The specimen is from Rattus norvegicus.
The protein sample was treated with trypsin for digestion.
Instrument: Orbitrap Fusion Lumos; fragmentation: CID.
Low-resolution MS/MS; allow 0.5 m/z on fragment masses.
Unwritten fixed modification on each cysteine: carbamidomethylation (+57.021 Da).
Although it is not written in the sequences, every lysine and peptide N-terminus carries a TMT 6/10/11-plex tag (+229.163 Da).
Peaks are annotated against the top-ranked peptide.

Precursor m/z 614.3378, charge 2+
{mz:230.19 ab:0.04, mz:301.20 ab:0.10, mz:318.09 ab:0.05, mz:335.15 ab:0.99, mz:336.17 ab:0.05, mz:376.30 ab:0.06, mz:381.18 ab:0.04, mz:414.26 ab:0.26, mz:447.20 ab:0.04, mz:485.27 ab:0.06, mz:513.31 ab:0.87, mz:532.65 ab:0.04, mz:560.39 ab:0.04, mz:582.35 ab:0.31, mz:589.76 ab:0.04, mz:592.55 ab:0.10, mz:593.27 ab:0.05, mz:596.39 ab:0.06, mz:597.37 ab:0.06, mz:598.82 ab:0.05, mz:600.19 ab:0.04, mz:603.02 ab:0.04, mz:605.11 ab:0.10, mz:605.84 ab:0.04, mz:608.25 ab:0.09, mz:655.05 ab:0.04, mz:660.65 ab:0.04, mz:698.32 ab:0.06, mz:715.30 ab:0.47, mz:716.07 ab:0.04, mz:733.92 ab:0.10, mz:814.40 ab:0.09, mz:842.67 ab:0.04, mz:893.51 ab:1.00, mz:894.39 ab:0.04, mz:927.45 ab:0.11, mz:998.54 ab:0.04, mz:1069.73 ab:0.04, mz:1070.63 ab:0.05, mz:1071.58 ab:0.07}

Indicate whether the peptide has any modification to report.
No reportable modification.

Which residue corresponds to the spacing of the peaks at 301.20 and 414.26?
The spacing of 113.06 matches leucine or isoleucine (L/I), whose residue mass is 113.08.

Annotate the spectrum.
301.20 = b1; 318.09 = y2-NH3; 335.15 = y2; 414.26 = b2; 485.27 = a3; 513.31 = b3; 582.35 = a4; 600.19 = y5-H2O; 605.11 = parent-H2O++; 698.32 = y6-NH3; 715.30 = y6; 814.40 = y7; 893.51 = b7; 894.39 = b7 M+1; 927.45 = y8

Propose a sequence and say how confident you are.
- ALVPPADCR - 0.99

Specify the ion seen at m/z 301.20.
The ion b1 gives the peak at m/z 301.20; it corresponds to the first residue (A), charge 1+.

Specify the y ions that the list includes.
y2, y6, y7 and y8.

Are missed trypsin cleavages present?
Missed sites: 0.